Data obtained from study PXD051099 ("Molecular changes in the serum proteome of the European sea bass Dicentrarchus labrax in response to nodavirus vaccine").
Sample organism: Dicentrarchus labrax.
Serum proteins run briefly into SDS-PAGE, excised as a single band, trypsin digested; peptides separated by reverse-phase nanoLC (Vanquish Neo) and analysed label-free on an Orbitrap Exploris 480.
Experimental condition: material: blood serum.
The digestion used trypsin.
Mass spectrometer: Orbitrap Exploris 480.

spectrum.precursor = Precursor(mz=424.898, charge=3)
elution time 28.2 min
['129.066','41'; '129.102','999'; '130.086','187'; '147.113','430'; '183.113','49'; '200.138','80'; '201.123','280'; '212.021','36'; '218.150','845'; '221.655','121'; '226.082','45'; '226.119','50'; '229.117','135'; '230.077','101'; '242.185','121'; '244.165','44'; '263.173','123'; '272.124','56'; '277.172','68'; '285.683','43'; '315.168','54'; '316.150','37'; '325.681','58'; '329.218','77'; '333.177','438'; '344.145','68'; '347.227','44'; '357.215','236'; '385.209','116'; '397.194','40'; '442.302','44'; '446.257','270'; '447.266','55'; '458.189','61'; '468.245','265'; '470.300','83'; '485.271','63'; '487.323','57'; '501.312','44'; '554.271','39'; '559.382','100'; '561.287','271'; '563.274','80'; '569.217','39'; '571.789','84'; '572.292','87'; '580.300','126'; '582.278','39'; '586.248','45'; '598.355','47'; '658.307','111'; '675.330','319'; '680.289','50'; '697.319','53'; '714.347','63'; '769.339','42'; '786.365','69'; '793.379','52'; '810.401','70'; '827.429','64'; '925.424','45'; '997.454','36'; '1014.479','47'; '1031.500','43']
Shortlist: {"LKDLQNDLDAK": "confident, 99%"}
Modifications: none; Matched intensity: 74%; Source protein: B30.2/SPRY domain-containing protein (si:ch211-14a17.10, A0A8P4GA14)
Peaks accounted for: y1 147.113, y2 218.150, y3 333.177, y4 446.257, y5 561.287, y6 675.330, y9 1031.500, y10++ 580.300, b2 242.185, b3 357.215, b4 470.300, b5 598.355, b7 827.429, y1-H2O 129.102, y1-NH3 130.086, y2-H2O 200.138, y2-NH3 201.123, y3-H2O 315.168, y3-NH3 316.150, y6-NH3 658.307, y7-NH3 786.365, y9-NH3 1014.479, y10-NH3++ 571.789, b7-NH3 810.401, a3 329.218, a4 442.302, int DL 229.117, int ND 230.077, int DLD 344.145, int NDLD 458.189, int KDLQ 485.271, y10-NH3++ M+1 572.292